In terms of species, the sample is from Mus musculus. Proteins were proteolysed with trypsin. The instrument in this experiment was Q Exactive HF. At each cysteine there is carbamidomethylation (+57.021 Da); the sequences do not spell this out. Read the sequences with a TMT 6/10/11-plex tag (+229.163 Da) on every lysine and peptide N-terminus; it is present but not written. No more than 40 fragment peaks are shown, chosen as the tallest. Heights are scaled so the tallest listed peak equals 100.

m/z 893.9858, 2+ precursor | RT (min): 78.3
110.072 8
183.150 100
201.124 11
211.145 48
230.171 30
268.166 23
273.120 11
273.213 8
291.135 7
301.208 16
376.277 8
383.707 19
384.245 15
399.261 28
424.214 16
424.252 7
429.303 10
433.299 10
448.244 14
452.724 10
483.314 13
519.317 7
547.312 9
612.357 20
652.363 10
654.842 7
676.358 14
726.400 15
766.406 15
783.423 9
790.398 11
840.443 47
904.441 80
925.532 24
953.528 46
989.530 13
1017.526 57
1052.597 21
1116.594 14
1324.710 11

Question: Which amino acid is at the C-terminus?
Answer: Leucine or isoleucine, L/I.

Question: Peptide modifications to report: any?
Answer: Yes. Modification(s): oxidation on M2.

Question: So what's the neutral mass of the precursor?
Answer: The value is 1785.957 Da, the product of (m/z − 1.00728) and 2.

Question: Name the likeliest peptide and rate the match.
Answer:
#1 AM[Oxidation]VENGGLVTGNPLGI, 99%

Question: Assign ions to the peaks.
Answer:
- 230.171: cleaved tag
- 268.166: int. PLG
- 273.120: int. TGN
- 273.213: a1+
- 301.208: b1+
- 384.245: b2-CH4SO+
- 399.261: y4+
- 448.244: b2+
- 483.314: b3-CH4SO+
- 519.317: a3+
- 547.312: b3+
- 612.357: b4-CH4SO+
- 676.358: b4+
- 726.400: b5-CH4SO+
- 783.423: b6-CH4SO+
- 790.398: b5+
- 840.443: b7-CH4SO+
- 904.441: b7+
- 953.528: b8-CH4SO+
- 989.530: a8+
- 1017.526: b8+
- 1052.597: b9-CH4SO+
- 1116.594: b9+
- 1324.710: b12-CH4SO+

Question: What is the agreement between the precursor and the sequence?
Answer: By calculation the m/z is 893.9822, which means an error of +4.1 ppm.